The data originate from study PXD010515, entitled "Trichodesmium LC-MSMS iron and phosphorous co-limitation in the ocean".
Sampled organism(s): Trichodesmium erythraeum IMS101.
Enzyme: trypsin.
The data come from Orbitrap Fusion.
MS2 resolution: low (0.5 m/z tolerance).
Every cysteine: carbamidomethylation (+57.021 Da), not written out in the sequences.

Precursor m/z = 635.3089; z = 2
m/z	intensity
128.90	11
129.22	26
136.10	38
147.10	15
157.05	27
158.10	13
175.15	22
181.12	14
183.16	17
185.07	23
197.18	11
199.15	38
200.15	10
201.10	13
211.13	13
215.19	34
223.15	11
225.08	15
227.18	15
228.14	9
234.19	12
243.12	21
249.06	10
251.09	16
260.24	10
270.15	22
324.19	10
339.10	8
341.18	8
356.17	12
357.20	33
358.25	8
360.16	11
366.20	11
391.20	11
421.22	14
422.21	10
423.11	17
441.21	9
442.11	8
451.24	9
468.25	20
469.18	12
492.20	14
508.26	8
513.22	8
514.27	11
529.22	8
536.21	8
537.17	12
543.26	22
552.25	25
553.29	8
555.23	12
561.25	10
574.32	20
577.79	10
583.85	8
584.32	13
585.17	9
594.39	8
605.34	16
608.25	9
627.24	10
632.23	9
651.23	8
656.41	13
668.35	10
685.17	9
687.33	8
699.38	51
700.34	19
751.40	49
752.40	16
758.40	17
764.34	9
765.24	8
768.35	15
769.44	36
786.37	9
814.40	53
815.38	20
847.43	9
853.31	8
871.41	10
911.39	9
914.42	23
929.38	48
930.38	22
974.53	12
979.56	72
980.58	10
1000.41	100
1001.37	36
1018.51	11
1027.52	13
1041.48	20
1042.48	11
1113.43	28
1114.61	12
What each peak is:
y1 +R 175.15
y3 +FE 451.24
y4 +T 552.25
y5 +F 699.38
y6 +D 814.40
y7 +D 929.38
y8 +A 1000.41
y9 +I 1113.43
b2 +GV 157.05
b3 +I 270.15
b4 +A 341.18
y7-H2O 911.39
y6 M+1 815.38
y7 M+1 930.38
y8 M+1 1001.37
y9 M+1 1114.61
Match: GVIADDFTFER
Match probability: 99%
PTMs: none; Elemental formula: C57H84N14O19; Monoisotopic mass: 1268.6037 Da; Precursor mass error: -0.4 ppm; Bonds covered: 8 of 10; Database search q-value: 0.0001; Precursor neutral mass: 1268.603 Da